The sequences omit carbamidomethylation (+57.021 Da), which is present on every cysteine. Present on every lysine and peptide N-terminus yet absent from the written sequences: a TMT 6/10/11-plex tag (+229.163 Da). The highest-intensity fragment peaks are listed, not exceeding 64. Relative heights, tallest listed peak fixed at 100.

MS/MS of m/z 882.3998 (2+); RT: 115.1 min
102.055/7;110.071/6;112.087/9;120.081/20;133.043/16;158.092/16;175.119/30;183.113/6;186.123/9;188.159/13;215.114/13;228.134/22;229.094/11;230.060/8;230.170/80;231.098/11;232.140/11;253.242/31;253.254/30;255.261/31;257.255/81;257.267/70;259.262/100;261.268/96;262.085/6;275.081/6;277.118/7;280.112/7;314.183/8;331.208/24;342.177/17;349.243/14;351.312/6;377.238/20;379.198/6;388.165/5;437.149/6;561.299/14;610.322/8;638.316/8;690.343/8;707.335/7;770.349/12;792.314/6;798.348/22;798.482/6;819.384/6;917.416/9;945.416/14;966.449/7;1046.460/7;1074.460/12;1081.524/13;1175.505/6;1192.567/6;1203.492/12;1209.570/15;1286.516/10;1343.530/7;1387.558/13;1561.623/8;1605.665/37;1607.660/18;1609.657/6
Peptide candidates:
1. FTCCFEETEVGR | 0.99
Theoretical neutral mass: 1762.7857 Da | Intensity explained: 38% | Bonds covered: 10 of 11 | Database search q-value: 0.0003
Interpreted peaks:
102.055,immonium E
112.087,immonium R-NH3
120.081,immonium F
133.043,immonium C(cam)
158.092,y1-NH3
175.119,y1
215.114,y2-NH3
230.170,intact tag
232.140,y2
314.183,y3-NH3
331.208,y3
349.243,a1
377.238,b1
437.149,int. CFE
561.299,y5
610.322,a3
638.316,b3
690.343,y6
770.349,a4
798.348,b4
819.384,y7
917.416,a5
945.416,b5
966.449,y8
1046.460,a6
1074.460,b6
1175.505,a7
1203.492,b7
1286.516,y10
1387.558,y11

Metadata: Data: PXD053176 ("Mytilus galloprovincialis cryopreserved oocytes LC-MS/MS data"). Biological source: Mytilus galloprovincialis. Digestion: trypsin. Acquired on LTQ Orbitrap Elite.